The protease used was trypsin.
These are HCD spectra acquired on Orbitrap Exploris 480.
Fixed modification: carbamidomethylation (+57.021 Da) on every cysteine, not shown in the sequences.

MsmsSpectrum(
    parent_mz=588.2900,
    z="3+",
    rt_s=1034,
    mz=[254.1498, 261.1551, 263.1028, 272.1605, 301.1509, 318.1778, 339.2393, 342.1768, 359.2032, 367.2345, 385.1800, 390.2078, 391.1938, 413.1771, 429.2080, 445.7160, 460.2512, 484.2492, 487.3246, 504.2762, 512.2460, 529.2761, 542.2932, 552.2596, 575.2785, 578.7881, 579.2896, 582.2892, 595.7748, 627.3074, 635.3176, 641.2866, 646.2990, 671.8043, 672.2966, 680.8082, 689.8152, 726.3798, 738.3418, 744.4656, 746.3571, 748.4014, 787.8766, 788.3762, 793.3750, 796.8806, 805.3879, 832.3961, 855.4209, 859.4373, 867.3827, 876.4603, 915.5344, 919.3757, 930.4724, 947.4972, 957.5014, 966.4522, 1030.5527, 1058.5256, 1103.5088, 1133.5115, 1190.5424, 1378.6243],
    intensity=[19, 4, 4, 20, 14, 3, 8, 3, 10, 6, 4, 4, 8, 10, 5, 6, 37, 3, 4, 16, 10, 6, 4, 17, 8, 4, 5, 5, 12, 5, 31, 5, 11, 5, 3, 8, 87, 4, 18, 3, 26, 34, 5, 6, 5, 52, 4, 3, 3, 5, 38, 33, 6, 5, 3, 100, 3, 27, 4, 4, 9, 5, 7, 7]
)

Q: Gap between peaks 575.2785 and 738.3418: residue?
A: The two peaks differ by 163.0633; this matches tyrosine (Y), residue mass 163.0633.

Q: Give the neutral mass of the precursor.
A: 1761.848 Da, the result of (m/z minus 1.00728) times 3.

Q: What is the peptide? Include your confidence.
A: GITISTSHVEYDTPSR
Posterior probability: 0.99

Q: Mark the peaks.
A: b3-H2O (254.1498), b3 (272.1605), y3-NH3 (342.1768), y3 (359.2032), b4-H2O (367.2345), b8-H2O++ (390.2078), STSH internal (413.1771), y4 (460.2512), y9++ (552.2596), y5 (575.2785), prec-H2O+++ (582.2892), y10++ (595.7748), y11++ (646.2990), y12-H2O++ (680.8082), y12++ (689.8152), y6 (738.3418), y13++ (746.3571), y14-H2O++ (787.8766), y14-H2O++ 13C (788.3762), y14++ (796.8806), y7 (867.3827), y8 (966.4522), y9 (1103.5088), y10 (1190.5424), y12 (1378.6243)
Apparently also in the isolation window: TQAQLMLTDR/2 at m/z 588.80, with b3 (301.1509), y3 (391.1938), b4 (429.2080), y4 (504.2762), b5 (542.2932), y5 (635.3176), y6 (748.4014), y7 (876.4603), y8 (947.4972)